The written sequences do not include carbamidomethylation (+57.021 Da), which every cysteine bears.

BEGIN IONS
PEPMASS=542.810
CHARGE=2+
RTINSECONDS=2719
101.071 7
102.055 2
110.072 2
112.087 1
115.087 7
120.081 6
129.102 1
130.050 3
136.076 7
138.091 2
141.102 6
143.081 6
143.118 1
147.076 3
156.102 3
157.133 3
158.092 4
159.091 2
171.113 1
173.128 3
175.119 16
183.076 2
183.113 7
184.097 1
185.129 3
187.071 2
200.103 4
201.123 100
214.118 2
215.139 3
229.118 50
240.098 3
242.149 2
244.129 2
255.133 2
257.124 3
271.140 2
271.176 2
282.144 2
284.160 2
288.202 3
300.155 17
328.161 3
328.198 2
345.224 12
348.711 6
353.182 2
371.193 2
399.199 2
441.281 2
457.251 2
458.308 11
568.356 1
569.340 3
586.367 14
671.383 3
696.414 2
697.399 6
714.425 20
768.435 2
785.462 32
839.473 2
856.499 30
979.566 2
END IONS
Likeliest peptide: DLAAQQLGLR (confidence 0.99)
Theoretical neutral mass: 1083.6037 Da
Measured neutral mass: 1083.605 Da
Residues whose order the peaks leave open: D1-L2
Interpreted peaks:
mz,ion
175.119,y1
288.202,y2
345.224,y3
458.308,y4
586.367,y5
714.425,y6
785.462,y7
856.499,y8
229.118,b2
300.155,b3
371.193,b4
158.092,y1-NH3
271.176,y2-NH3
328.198,y3-NH3
441.281,y4-NH3
569.340,y5-NH3
697.399,y6-NH3
768.435,y7-NH3
839.473,y8-NH3
282.144,b3-H2O
353.182,b4-H2O
201.123,a2
115.087,int(AA-CO)
143.081,int(AA)
143.118,int(LG-CO)
157.133,int(LA-CO)
171.113,int(LG)
185.129,int(LA)
200.103,int(AQ)
242.149,int(QL)
257.124,int(QQ)
271.140,int(AAQ)
328.161,int(AQQ)
399.199,int(AAQQ)
101.071,Imm-Q
112.087,Imm-R-NH3

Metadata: In terms of species, the sample is from Synechococcus elongatus PCC 7942 = FACHB-805. Conditions of this sample: strain: PCC 7942; material: isolated thylakoid membranes; genotype: wild type; medium: BG11; treatment: growth light (40 µmol photons m-2 s-1); time: 14 days. Protein digestion was performed with trypsin. Which instrument? Q Exactive.